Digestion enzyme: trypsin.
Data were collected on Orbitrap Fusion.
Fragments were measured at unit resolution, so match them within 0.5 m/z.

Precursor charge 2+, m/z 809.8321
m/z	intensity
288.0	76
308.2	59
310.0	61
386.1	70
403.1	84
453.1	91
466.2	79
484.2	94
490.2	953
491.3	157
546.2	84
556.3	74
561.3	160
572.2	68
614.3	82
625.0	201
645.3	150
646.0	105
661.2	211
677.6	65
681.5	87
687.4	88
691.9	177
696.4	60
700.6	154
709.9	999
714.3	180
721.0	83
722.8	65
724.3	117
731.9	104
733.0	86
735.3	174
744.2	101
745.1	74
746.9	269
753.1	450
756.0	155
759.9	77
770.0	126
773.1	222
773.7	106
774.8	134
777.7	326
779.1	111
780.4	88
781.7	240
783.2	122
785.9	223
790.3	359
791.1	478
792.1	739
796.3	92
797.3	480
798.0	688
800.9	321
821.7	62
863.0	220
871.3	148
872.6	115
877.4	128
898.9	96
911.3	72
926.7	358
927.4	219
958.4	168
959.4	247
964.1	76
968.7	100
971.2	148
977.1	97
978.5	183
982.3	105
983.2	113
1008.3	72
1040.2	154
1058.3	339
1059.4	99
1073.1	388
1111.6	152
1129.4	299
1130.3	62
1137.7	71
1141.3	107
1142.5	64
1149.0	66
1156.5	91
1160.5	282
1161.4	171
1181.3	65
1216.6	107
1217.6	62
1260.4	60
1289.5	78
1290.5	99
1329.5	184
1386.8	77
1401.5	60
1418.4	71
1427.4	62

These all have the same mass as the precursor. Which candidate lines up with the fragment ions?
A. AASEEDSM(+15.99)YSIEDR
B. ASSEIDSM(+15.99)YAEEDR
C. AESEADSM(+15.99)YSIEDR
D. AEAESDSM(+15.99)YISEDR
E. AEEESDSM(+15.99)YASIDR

E
b and y ion matches: 3 for A, 3 for B, 5 for C, 4 for D and 19 for E.

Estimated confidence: firm
Ion assignments:
- y3-NH3, 386.1
- y3, 403.1
- y4, 490.2
- y4 iso1, 491.3
- b5, 546.2
- y5, 561.3
- y11 2+, 645.3
- b6, 661.2
- y12 2+, 709.9
- y6, 724.3
- precursor-H2O 2+, 800.9
- y7, 871.3
- y8, 958.4
- b9, 1058.3
- b9 iso1, 1059.4
- b10, 1129.4
- b10 iso1, 1130.3
- y10, 1160.5
- y10 iso1, 1161.4
- y11, 1289.5
- b12, 1329.5
- y12-NH3, 1401.5